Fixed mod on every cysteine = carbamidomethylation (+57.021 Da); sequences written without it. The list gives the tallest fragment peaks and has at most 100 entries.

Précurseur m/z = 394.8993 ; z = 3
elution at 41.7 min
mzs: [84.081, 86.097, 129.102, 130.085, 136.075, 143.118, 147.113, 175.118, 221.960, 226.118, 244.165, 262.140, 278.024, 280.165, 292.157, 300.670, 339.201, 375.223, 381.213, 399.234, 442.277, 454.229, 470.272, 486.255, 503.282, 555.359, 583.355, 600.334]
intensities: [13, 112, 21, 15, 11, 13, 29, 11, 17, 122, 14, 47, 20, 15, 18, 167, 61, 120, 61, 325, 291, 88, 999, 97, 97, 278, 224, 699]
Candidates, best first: {"RIEAIPQIDK": "very strong"}
Molecular formula: C52H91N15O16
Precursor error: -0.6 ppm
Source protein: Glutathione S-transferase class-mu 26 kDa isozyme (P08515)
Residues: 182-191
Measured neutral mass: 1181.676 Da
Peak annotations:
| m/z | ion |
|---|---|
| 147.113 | y1 |
| 262.140 | y2 |
| 375.223 | y3 |
| 503.282 | y4 |
| 600.334 | y5 |
| 300.670 | y5++ |
| 399.234 | b3 |
| 470.272 | b4 |
| 583.355 | b5 |
| 129.102 | y1-H2O |
| 130.085 | y1-NH3 |
| 486.255 | y4-NH3 |
| 292.157 | y5-NH3++ |
| 442.277 | a4 |
| 555.359 | a5 |
| 226.118 | int(PQ) |
| 339.201 | int(IPQ) |
| 454.229 | int(PQID) |
| 84.081 | immonium K-NH3 |
| 86.097 | immonium L/I |

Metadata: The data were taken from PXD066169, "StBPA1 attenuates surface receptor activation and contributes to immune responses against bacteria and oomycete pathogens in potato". Source organism: Solanum tuberosum. The study examines how the potato immune regulator StBPA1 controls pattern-recognition receptor signalling and resistance to bacterial wilt and late blight. This run is an in vitro kinase assay in which recombinant GST-StBPA was incubated with the MBP-StBAK1 kinase domain, and phosphorylation sites on StBPA were mapped by LC-MS/MS. GST-StBPA incubated with MBP-StBAK1 kinase domain (30°C, 40 min); FASP digestion with DTT/IAM and trypsin; nanoAcquity nanoLC on a C18 column with a 65 min gradient; Q Exactive, data-dependent top-10 MS/MS. The sample was digested using trypsin. Instrument for these spectra: Q Exactive.